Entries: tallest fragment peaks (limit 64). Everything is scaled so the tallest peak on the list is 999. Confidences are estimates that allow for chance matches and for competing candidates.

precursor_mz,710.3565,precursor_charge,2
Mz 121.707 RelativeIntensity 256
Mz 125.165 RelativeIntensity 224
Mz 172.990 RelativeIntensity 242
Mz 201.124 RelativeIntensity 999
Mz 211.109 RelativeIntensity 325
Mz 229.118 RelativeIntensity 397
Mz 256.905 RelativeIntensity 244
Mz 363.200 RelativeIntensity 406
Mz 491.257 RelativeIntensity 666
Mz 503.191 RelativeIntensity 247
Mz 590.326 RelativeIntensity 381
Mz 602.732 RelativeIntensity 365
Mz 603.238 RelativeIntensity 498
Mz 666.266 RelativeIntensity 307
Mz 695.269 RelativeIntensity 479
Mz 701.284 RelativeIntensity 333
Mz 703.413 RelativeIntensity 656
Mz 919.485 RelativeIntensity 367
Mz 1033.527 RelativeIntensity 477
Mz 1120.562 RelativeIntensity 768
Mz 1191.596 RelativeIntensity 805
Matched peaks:
m/z 201.124: a2
m/z 211.109: b2-H2O
m/z 229.118: b2
m/z 363.200: y3
m/z 491.257: y4
m/z 590.326: y5
m/z 703.413: y6
m/z 919.485: y8
m/z 1033.527: y9
m/z 1120.562: y10
m/z 1191.596: y11
Best candidate: EVASNSELVQSSR(+14.02) 85%
Elemental formula: C57H98N18O24 | Bond coverage: 8 of 12 | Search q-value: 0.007 | Source protein: Keratin, type I cytoskeletal 16 (KRT16, P08779) | Residues: 318-330 | Order not shown by the fragments: E1-V2, S6-E7, S11-R13

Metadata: Material from Homo sapiens was analysed. Digestion was done with trypsin. Instrument and fragmentation method: Orbitrap Exploris 240, HCD.